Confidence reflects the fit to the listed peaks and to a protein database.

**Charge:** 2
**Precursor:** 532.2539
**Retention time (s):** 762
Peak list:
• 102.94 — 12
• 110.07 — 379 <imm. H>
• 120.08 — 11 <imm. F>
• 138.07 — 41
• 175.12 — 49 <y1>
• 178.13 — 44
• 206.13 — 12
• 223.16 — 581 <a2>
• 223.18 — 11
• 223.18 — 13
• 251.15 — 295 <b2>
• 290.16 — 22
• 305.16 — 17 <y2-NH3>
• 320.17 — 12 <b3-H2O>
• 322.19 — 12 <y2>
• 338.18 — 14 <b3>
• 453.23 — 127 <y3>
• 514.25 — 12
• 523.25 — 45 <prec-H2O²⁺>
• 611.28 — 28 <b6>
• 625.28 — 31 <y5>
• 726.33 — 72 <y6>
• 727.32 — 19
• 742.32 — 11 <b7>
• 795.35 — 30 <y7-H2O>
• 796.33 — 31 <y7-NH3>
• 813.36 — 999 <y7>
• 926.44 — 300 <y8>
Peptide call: HISTGDMFR
Match confidence: almost certain, 99%
Mods: none | Matched intensity: 94% | Peptide ends: one end was not made by the enzyme | Order not fixed by the main ion series: G5-D6

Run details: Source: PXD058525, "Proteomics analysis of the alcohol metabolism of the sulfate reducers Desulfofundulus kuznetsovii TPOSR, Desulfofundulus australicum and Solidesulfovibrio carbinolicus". Conditions of this sample: organism: Desulfofundulus kuznetsovii; strain: TPOSR; material: cells; genotype: wild type; treatment: electron donor: lactate (control); dose: 20 mM; time: mid-exponential phase; setting: 55 °C. Digested with trypsin. Fragmentation was carried out by HCD, with Orbitrap Exploris 480 as the instrument.